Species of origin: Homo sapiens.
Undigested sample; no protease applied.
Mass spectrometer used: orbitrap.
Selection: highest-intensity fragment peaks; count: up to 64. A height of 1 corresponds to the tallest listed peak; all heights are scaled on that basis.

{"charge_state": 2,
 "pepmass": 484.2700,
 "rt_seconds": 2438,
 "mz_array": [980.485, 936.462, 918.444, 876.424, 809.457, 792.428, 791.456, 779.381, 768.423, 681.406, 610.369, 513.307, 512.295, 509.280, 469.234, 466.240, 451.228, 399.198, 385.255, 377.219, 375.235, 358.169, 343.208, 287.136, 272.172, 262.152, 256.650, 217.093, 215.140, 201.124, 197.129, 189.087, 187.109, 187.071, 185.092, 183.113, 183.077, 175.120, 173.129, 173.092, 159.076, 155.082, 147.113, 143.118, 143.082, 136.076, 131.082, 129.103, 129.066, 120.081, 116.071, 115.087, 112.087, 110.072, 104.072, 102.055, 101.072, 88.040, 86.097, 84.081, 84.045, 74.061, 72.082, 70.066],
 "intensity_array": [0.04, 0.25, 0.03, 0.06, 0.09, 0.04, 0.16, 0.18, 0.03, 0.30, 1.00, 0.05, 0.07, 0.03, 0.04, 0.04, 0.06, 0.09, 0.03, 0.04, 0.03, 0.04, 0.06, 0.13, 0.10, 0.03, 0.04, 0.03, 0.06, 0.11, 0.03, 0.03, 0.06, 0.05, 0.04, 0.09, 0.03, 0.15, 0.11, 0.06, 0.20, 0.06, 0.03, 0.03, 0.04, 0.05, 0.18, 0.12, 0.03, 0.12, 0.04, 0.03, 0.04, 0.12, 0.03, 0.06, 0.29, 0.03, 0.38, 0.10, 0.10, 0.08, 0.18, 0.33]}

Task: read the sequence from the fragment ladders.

The neutral mass of the precursor (m/z 484.2700, 2+) is 966.525 Da.

Here is the y series, read from the C-terminus and starting from water plus a proton (19.018):
y1 175.120: +156.102 = R
y2 272.172: +97.052 = P
y3 385.255: +113.083 = L/I
y4 513.307: +128.052 = Q
y5 610.369: +97.062 = P
y6 681.406: +71.037 = A
y7 809.457: +128.051 = Q
Final y -> MH+: 158.08 = perhaps A + S, or G + T (order unknown)

With a proton (1.007) as the starting point, the b ladder from the N-terminus reads:
b2 159.076: +158.069 = perhaps A + S, or G + T (order unknown)
b3 287.136: +128.060 = Q
b4 358.169: +71.033 = A

These steps get as far as (158.069 Da)QAPQLPR, leaving the gaps open. Leu and Ile weigh the same, so both are written L.

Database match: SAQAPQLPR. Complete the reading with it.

158.069 = SA (calculated 158.069)
Its calculated mass is 966.525 Da, and the precursor gives 966.525.

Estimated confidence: 0.99
Ions assigned: 175.120 = y1; 272.172 = y2; 385.255 = y3; 513.307 = y4; 610.369 = y5; 681.406 = y6; 809.457 = y7; 159.076 = b2; 287.136 = b3; 358.169 = b4; 792.428 = y7-17; 131.082 = a2; 70.066 = immonium P; 84.045 = immonium Q-17; 86.097 = immonium L/I; 101.072 = immonium Q; 112.087 = immonium R-17